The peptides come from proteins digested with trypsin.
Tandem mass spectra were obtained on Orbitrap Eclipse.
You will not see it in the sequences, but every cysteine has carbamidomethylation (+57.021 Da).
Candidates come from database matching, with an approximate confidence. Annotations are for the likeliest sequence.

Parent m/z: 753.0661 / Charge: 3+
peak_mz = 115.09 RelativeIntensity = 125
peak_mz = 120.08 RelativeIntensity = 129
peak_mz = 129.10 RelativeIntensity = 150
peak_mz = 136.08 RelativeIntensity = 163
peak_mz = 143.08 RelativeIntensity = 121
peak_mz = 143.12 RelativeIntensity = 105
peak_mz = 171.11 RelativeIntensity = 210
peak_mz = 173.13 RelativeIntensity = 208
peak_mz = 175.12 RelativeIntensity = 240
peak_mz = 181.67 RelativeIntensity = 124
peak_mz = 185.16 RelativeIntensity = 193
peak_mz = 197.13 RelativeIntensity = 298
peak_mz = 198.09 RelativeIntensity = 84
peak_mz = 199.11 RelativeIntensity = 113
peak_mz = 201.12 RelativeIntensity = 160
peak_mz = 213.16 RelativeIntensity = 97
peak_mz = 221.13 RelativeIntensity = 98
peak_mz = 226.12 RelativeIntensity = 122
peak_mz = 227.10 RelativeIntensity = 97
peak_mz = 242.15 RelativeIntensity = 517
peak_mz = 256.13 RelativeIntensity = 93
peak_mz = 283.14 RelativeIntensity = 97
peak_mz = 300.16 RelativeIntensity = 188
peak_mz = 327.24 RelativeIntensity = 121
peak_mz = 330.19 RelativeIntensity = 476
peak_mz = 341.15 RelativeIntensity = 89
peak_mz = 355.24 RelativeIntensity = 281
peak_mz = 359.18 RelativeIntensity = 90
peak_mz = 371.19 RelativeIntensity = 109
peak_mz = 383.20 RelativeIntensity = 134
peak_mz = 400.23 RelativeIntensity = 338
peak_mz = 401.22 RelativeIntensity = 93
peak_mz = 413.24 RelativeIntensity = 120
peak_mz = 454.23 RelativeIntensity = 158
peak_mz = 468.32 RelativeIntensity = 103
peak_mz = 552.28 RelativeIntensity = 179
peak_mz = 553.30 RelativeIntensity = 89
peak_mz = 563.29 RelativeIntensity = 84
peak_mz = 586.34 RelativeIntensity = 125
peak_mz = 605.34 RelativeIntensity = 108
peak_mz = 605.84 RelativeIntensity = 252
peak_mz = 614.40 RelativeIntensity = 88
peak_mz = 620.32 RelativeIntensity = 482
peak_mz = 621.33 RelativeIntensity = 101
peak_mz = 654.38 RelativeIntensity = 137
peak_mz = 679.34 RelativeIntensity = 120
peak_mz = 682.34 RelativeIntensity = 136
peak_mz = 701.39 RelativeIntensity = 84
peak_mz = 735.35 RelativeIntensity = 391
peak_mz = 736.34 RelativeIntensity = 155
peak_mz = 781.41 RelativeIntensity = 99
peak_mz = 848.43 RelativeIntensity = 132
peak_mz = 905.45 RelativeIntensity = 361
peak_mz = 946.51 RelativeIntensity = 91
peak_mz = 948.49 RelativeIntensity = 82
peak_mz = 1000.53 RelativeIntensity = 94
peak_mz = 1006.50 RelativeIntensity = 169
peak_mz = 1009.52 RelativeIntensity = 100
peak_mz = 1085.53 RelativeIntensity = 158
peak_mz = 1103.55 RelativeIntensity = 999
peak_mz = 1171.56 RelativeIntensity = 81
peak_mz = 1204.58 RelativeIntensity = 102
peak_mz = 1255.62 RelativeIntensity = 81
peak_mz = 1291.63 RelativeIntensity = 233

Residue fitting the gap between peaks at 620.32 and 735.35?
A gap of 115.03 fits aspartate (D), residue mass 115.03.

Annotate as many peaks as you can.
y1 +R at 175.12, y3 +PQ at 400.23, y4 +Y at 563.29, y5 +G at 620.32, y6 +D at 735.35, y7 +I at 848.43, y8 +G at 905.45, y9 +T at 1006.50, y10 +P at 1103.55, y10++ at 552.28, y12 +ST at 1291.63, b2 +AA at 143.08, b3 +V at 242.15, b4 +I at 355.24, b5 +I at 468.32, b7 +AD at 654.38, y3-NH3 at 383.20, y10-H2O at 1085.53, a2 at 115.09, a4 at 327.24, int AV-CO at 143.12, int AV at 171.11, int VI-CO at 185.16, int TP at 199.11, int VI at 213.16, int PQ at 226.12, int PTG at 256.13, int IAD at 300.16, int ADLA at 371.19, int IIAD at 413.24, imm(Y) at 136.08

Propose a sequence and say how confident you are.
* AAVIIADLAQSTPTGIDGYPQR (99%)

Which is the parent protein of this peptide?
Putative lipoprotein LppW (lppW, P9WK67), residues 221 to 242.